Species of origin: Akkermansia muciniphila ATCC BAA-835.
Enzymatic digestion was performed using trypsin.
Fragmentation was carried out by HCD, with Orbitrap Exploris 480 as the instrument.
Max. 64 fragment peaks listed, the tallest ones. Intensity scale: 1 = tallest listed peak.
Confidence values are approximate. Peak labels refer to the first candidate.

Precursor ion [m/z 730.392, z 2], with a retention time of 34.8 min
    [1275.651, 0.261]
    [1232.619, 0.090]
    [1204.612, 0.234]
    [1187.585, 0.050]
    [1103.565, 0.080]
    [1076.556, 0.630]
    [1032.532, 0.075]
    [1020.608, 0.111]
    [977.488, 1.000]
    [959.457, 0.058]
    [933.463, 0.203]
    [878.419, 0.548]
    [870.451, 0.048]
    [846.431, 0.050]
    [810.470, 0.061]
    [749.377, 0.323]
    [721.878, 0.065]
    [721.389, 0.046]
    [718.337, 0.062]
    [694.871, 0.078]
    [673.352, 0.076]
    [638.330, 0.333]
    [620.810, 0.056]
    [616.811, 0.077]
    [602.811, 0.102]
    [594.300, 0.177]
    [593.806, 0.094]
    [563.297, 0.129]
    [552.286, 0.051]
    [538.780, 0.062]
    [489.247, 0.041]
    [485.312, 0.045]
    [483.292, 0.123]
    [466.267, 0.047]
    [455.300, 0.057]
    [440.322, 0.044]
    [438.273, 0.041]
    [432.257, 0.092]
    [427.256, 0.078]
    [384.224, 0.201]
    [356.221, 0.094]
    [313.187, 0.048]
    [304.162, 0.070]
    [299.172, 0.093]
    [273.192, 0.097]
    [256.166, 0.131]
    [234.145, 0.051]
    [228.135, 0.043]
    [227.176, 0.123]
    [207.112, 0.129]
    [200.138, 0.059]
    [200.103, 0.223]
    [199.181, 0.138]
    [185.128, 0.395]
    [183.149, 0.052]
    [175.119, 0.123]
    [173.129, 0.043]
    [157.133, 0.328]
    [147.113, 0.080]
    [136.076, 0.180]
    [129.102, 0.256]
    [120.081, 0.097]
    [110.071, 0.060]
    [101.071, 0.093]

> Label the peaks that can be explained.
{"101.071": "Q immonium", "157.133": "a2+", "175.119": "y1+", "185.128": "b2+", "200.103": "int AQ", "200.138": "int QV-CO", "228.135": "int QV", "256.166": "b3+", "299.172": "int AQV", "304.162": "y2+", "313.187": "int LAQ", "384.224": "b4+", "432.257": "y3+", "455.300": "a5+", "466.267": "b5-NH3+", "483.292": "b5+", "489.247": "y7++", "538.780": "y8++", "563.297": "y4+", "593.806": "y9-H2O++", "594.300": "y9-NH3++", "602.811": "y9++", "638.330": "y10++", "694.871": "y11++", "721.389": "parent-H2O++", "721.878": "parent-NH3++", "749.377": "y5+", "878.419": "y6+", "977.488": "y7+", "1076.556": "y8+", "1187.585": "y9-NH3+", "1204.612": "y9+", "1275.651": "y10+"}

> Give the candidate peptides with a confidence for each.
ALAQVVEWMKER
Estimated probability: 0.99

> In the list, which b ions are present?
b2, b3, b4 and b5.

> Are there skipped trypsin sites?
The sequence shows 1: after K10.

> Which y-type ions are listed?
y1, y2, y3, y4, y5, y6, y7, y8, y9, y10 and y11.